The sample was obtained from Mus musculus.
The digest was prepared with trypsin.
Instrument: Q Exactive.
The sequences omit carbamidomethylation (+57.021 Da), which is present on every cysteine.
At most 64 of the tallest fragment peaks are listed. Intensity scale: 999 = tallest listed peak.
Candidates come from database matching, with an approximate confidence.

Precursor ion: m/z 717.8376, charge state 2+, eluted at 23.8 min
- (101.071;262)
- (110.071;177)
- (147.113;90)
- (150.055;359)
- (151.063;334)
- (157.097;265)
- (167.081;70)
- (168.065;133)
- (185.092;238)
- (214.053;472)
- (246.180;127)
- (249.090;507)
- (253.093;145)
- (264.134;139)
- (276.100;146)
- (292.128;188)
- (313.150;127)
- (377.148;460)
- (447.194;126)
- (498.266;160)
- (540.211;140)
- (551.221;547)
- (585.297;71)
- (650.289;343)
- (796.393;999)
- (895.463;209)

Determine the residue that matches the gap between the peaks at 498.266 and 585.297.
The two peaks differ by 87.031; this matches serine (S), residue mass 87.032.

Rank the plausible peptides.
TM[+15.9949]QYVPNSHDVK
Assignment confidence: confident

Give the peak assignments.
y7 (796.39), PNSHD internal (551.22), b2 (249.09), b3 (377.15), PNSHDV internal (650.29), immonium Q (101.07), b2-64 (185.09), y8 (895.46), QY internal (292.13), immonium H (110.07), y4 (498.27), M[+15.9949]Q internal (276.10), HD internal (253.09), b4 (540.21), QY-28 internal (264.13), y2 (246.18), b3-64 (313.15), y1 (147.11), y5 (585.30)